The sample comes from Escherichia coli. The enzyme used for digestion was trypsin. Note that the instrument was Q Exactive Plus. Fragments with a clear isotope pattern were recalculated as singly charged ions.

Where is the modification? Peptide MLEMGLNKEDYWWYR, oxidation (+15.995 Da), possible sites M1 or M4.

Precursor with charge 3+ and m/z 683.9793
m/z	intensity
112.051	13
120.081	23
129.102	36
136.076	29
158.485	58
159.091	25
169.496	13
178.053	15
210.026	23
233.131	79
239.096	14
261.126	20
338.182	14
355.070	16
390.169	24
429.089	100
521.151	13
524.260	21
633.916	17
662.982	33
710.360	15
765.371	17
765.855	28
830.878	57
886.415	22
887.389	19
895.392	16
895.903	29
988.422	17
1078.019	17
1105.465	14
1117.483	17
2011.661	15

M1 accounts for b2 at 261.126, b3 at 390.169 and y12++ at 830.878, which M4 cannot do. M1 is the modified position, so the peptide reads M[Oxidation]LEMGLNKEDYWWYR.

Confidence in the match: 0.99
Annotation: 136.08 immonium Y, 159.09 immonium W, 233.13 a2, 261.13 b2, 338.18 y2, 390.17 b3, 524.26 y3, 765.37 y11++, 830.88 y12++, 895.39 y13++, 988.42 y6, 1117.48 y7